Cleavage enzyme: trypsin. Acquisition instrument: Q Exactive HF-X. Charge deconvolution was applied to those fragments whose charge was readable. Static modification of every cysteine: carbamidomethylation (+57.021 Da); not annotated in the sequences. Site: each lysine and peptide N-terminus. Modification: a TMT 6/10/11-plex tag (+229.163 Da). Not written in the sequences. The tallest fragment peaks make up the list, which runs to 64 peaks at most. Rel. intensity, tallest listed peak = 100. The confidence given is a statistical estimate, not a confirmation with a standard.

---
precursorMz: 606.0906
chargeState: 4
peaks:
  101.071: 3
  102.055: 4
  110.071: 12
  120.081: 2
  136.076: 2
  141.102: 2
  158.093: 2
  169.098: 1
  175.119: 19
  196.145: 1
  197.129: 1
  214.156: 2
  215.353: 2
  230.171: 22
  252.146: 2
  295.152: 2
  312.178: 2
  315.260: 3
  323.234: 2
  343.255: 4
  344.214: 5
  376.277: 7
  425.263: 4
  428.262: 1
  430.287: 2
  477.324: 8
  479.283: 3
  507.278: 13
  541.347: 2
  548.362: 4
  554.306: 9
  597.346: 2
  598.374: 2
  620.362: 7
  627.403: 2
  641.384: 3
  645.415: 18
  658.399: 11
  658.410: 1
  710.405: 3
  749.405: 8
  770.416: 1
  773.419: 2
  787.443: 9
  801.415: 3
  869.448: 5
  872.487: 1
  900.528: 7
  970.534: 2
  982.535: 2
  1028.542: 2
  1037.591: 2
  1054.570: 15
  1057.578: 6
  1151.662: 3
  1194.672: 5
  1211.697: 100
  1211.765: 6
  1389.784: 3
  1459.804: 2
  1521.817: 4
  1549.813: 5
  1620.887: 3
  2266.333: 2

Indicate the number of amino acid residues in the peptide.
The peptide is 15 residues long.

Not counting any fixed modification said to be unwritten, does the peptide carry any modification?
None to report.

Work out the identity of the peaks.
* 230.171 = cleaved tag
* 645.415 = y4+
* 507.278 = b2+
* 749.405 = b4+
* 477.324 = y2+
* 620.362 = b3+
* 376.277 = y1+
* 1549.813 = b9+
* 344.214 = b1+
* 1521.817 = a9+
* 548.362 = y3+
* 102.055 = E immonium
* 641.384 = int EPGK
* 1389.784 = b8+
* 101.071 = Q immonium
* 479.283 = a2+
* 801.415 = int PGKEC
* 136.076 = Y immonium
* 627.403 = y4-H2O+
* 428.262 = y6-NH3++

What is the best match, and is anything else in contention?
NYLEPGKECVQPATK (confidence 99%)

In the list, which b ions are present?
b1, b2, b3, b4, b8 and b9.

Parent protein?
Sarcoplasmic/endoplasmic reticulum calcium ATPase 2 (ATP2A2, P16615), residues 989 to 1003.

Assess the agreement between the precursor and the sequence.
That is an error of -0.4 ppm, since the calculated m/z is 606.0908.

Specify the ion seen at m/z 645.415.
m/z 645.415 corresponds to y4+, i.e. the last 4 residues (PATK), charge 1+.